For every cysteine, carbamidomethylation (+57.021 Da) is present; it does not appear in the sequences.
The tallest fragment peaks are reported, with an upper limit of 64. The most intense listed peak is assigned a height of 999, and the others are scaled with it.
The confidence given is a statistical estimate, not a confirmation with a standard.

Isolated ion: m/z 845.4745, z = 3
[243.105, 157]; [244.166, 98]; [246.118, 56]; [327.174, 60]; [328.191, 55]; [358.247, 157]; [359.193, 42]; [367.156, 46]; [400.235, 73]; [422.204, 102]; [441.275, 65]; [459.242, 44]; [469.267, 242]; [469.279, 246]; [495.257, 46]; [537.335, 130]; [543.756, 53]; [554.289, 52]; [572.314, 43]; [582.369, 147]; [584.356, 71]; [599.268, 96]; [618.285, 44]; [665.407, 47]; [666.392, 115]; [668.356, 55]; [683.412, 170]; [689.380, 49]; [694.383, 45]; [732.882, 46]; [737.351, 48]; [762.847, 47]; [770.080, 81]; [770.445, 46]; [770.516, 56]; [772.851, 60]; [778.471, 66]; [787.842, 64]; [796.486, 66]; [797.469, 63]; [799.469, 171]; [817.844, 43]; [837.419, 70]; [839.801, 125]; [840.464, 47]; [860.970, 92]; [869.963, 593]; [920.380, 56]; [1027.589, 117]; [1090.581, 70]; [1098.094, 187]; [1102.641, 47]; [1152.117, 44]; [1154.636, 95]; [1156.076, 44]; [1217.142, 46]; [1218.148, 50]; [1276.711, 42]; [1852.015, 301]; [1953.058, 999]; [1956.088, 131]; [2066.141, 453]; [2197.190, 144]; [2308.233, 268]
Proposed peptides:
  IINQITLPDSGEIILDGEKLQPK	0.90
Mods: none
Calculated monoisotopic mass: 2533.4003 Da
Error: +0.5 ppm
Bond coverage: 8 of 22
From protein: ABC-2 type transport system ATP-binding protein (SAMN05444388_102630, A0A1M5JP56)
Protein positions: 49-71
Order not shown by the fragments: N3-Q4, P8-I14, L15-D16, G17-Q21, P22-K23
Interpreted peaks: 244.166 y2, 799.469 y7, 400.235 y7^2, 1027.589 y9, 869.963 y16^2, 1852.015 y17, 1953.058 y18, 2066.141 y19, 2308.233 y21, 1154.636 y21^2, 469.279 b4, 582.369 b5, 683.412 b6, 796.486 b7, 860.970 y16-18^2, 665.407 b6-18, 666.392 b6-17, 778.471 b7-18, 839.801 prec-17^3, 599.268 int PDSGEI

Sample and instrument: The sample derives from Flavobacterium johnsoniae. The peptides result from digestion with trypsin. Acquired on timsTOF Pro.